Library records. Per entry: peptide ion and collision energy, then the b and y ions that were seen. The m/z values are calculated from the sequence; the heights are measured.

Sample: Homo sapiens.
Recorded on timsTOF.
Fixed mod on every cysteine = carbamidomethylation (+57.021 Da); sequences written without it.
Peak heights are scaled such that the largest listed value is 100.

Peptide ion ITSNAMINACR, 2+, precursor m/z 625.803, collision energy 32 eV
406.1867	20	y3
416.2140	30	b4
487.2511	38	b5
520.2296	100	y4
618.2916	41	b6
633.3137	63	y5
764.3542	73	y6
835.3913	25	y7
916.4557	10	b9
949.4342	25	y8
1036.4663	25	y9
1137.5139	28	y10

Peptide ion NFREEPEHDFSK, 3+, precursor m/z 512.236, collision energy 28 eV
234.1448	81	y2
338.6561	100	b5^2
381.2133	46	y3
387.1825	55	b6^2
430.2009	68	y7^2
496.2402	45	y4
520.2332	56	b8^2
547.2623	17	b4
559.2435	18	y9^2
577.7467	68	b9^2
633.2991	99	y5
637.2940	72	y10^2
651.2809	70	b10^2
676.3049	67	b5
694.7969	50	b11^2
710.8282	54	y11^2
762.3417	52	y6
859.3945	50	y7
902.4003	38	b7
988.4371	40	y8

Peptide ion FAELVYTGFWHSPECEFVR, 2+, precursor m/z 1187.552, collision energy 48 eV
348.1554	47	b3
710.3290	33	y5
824.4189	48	b7
936.4244	100	y7
1023.4564	60	y8
1028.5088	62	b9
1438.6790	56	b12

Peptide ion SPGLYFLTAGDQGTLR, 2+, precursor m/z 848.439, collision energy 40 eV
242.1135	63	b3
355.1976	50	b4
446.2722	48	y4
518.2609	44	b5
574.3307	25	y5
665.3293	37	b6
689.3577	29	y6
746.3792	32	y7
778.4134	37	b7
817.4163	100	y8
879.4611	22	b8
918.4639	64	y9
950.4982	50	b9
1007.5197	35	b10
1031.5480	92	y10
1122.5466	24	b11
1178.6165	75	y11
1250.6052	30	b12
1341.6797	23	y12
1511.7853	31	y14

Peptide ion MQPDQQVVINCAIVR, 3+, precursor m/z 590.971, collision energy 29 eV
260.1064	52	b2
357.1591	36	b3
366.6947	72	y6^2
387.2714	18	y3
458.3085	30	y4
600.2446	33	b5
618.3392	100	y5
728.3032	61	b6
732.3821	74	y6
756.4036	64	y13^2
827.3716	60	b7
845.4662	63	y7
926.4400	44	b8
944.5346	60	y8
1171.6616	16	y10
1414.7471	22	y12

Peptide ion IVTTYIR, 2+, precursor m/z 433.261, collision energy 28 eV
288.2030	14	y2
451.2664	21	y3
552.3140	20	y4
653.3617	100	y5
752.4301	29	y6

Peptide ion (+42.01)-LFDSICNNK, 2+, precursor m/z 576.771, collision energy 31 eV
303.1703	35	b2
375.1987	22	y3
418.1973	38	b3
505.2293	35	b4
535.2293	46	y4
618.3134	36	b5
648.3134	37	y5
735.3454	68	y6
778.3440	12	b6
850.3723	100	y7
997.4407	56	y8

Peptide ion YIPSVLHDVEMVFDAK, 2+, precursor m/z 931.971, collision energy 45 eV
277.1547	52	b2
333.1768	60	y3
374.2074	38	b3
461.2395	21	b4
480.2453	98	y4
560.3079	65	b5
579.3137	98	y5
673.3920	88	b6
710.3542	50	y6
810.4509	26	b7
839.3968	41	y7
925.4778	51	b8
938.4652	100	y8
1024.5463	40	b9
1053.4921	60	y9
1153.5887	47	b10
1190.5510	74	y10
1284.6293	55	b11
1303.6351	26	y11
1383.6978	44	b12
1489.7356	39	y13
1530.7661	36	b13
1586.7883	36	y14
1645.7931	68	b14

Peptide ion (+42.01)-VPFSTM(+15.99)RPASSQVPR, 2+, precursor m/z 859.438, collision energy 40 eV
386.2074	43	b3
473.2395	60	b4
499.2987	100	y4
586.3307	62	y5
1132.5455	80	b10
1219.5776	33	b11
1347.6361	37	b12

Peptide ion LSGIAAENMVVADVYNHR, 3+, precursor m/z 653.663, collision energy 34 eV
258.1448	19	b3
312.1779	24	y2
344.6799	40	y5^2
371.2289	11	b4
402.1934	38	y6^2
426.2208	28	y3
442.2660	17	b5
487.2462	100	y8^2
536.7803	32	y9^2
589.2841	10	y4
659.3221	41	y11^2
688.3525	57	y5
723.8433	30	y12^2
756.3887	21	b8
759.3619	18	y13^2
794.8805	38	y14^2
803.3795	24	y6
851.4225	39	y15^2
874.4166	89	y7
879.9332	35	y16^2
887.4291	37	b9
923.4492	25	y17^2
973.4850	48	y8
1072.5535	29	y9
1203.5939	23	y10
1317.6368	10	y11
1446.6794	13	y12

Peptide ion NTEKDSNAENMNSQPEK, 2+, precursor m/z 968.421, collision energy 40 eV
373.2082	53	y3
473.2354	66	b4
588.2988	58	y5
675.2944	47	b6
702.3417	32	y6
789.3373	21	b7
833.3822	55	y7
860.3745	100	b8
947.4251	26	y8
989.4171	34	b9
1147.5048	25	y10
1563.6340	29	b14

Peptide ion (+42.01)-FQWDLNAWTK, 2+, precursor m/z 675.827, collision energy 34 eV
434.2398	79	y3
505.2769	49	y4
619.2511	90	b4
619.3198	85	y5
732.4039	54	y6
847.4308	40	y7
1033.5101	100	y8
1204.5422	61	b9